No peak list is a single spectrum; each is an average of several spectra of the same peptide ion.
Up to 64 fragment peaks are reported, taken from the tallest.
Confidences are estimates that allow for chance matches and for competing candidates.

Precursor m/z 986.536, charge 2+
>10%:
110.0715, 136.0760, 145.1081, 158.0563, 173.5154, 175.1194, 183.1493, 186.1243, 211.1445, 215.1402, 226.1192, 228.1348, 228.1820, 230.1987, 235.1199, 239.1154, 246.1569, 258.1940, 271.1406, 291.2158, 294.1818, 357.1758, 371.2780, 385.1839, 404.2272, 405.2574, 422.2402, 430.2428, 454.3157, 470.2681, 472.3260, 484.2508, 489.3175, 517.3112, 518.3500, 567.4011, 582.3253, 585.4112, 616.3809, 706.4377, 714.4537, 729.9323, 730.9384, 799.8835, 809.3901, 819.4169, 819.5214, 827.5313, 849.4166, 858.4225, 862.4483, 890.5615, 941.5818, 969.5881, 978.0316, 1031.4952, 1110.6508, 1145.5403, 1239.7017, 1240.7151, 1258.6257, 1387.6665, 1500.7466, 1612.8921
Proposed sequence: [iTRAQ4plex]-LITIEINPDC[Carbamidomethyl]AAITQR
Posterior probability: 0.99
Mods: an iTRAQ 4-plex tag on the N-terminus and carbamidomethylation on C10; Formula: C82[13C]3H146N23[15N]O27S; Matched intensity: 50%; Order not fixed by the main ion series: P8-D9, C10-A12, T14-Q15
Labelled peaks: y1 (175.1194) | y3 (404.2272) | y4 (517.3112) | y7 (819.4169) | y9 (1031.4952) | y10 (1145.5403) | y11 (1258.6257) | y12 (1387.6665) | y13 (1500.7466) | b1 (258.1940) | b2 (371.2780) | b3 (472.3260) | b4 (585.4112) | b5 (714.4537) | b6 (827.5313) | b7 (941.5818) | b3-H2O (454.3157) | b4-H2O (567.4011) | a1 (230.1987) | precursor-NH3²⁺ (978.0316) | IT internal (215.1402) | IN internal (228.1348) | EIN internal (357.1758) | IEIN internal (470.2681) | intact tag (145.1081)

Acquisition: The analysed material came from Plasmodium falciparum. Which fragmentation method? HCD.